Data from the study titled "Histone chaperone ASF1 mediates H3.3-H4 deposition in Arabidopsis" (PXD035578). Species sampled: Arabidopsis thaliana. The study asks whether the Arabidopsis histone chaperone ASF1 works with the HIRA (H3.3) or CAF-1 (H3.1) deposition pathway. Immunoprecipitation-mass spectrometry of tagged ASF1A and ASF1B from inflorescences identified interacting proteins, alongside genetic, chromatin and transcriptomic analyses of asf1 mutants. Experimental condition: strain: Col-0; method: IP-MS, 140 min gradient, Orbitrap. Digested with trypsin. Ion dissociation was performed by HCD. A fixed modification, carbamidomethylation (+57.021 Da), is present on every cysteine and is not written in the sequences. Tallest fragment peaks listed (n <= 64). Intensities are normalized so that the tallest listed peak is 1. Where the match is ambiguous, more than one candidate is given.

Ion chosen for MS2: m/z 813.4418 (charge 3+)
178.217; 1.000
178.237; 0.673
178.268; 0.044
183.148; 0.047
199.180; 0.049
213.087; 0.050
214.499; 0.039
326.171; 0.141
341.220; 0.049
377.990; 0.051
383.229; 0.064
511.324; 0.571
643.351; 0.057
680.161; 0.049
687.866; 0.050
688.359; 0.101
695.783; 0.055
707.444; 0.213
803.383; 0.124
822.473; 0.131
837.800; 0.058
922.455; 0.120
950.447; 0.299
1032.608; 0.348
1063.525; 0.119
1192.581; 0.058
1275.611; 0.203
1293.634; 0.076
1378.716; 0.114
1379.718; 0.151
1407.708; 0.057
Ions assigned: [(511.324, "y5"), (707.444, "y7"), (822.473, "y8"), (1032.608, "y10"), (643.351, "b6"), (803.383, "b7"), (950.447, "b8"), (1063.525, "b9"), (1192.581, "b10"), (1293.634, "b11"), (1275.611, "b11-H2O"), (922.455, "a8"), (213.087, "int(DP)"), (326.171, "int(PLD)")]
Call: TRLNSACFIETIPLDPVPPVAK
Reliability: probable
Mass error: -0.1 ppm
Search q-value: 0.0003